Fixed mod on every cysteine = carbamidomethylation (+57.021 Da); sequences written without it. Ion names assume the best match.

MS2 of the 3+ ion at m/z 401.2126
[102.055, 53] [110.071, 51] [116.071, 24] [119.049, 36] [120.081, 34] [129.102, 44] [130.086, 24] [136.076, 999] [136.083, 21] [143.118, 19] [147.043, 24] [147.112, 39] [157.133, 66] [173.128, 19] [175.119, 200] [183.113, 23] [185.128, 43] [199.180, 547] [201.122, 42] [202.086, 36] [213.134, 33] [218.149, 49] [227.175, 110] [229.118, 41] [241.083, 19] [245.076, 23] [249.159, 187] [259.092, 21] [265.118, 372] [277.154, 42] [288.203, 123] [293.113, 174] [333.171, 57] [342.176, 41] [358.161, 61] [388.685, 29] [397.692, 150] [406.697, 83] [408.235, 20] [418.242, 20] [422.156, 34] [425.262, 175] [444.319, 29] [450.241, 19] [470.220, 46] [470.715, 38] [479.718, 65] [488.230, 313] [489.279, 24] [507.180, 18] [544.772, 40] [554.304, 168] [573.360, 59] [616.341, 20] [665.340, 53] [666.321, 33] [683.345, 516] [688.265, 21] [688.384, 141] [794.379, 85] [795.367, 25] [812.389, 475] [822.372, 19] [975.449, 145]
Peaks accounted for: 175.119: y1+ | 288.203: y2+ | 425.262: y3+ | 213.134: y3++ | 554.304: y4+ | 683.345: y5+ | 342.176: y5++ | 812.389: y6+ | 406.697: y6++ | 975.449: y7+ | 488.230: y7++ | 544.772: y8++ | 227.175: b2+ | 408.235: y3-NH3+ | 665.340: y5-H2O+ | 666.321: y5-NH3+ | 333.171: y5-H2O++ | 794.379: y6-H2O+ | 795.367: y6-NH3+ | 397.692: y6-H2O++ | 479.718: y7-NH3++ | 199.180: a2+ | 241.083: int. EE-H2O | 249.159: int. IY-CO | 259.092: int. EE | 265.118: int. YE-CO | 277.154: int. IY | 293.113: int. YE | 422.156: int. YEE | 102.055: imm E | 110.071: imm H | 136.076: imm Y
Best candidate: IIYEEEHLR
Assignment confidence: 0.99
Other candidates: none close
Modifications: none; Chemical formula: C54H84N14O17; Theoretical neutral mass: 1200.6139 Da; Error: +1.7 ppm; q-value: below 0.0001; Neutral mass: 1200.616 Da; Residues whose order the peaks leave open: none

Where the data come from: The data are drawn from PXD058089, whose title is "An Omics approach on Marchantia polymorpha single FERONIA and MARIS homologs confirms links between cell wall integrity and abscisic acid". Species sampled: Marchantia polymorpha. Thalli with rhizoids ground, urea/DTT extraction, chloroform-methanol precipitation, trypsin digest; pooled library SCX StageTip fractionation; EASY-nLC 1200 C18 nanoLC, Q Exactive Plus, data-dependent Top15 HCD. Digestion was done with trypsin. The peptide ions were fragmented by HCD; the mass spectrometer was Q Exactive Plus.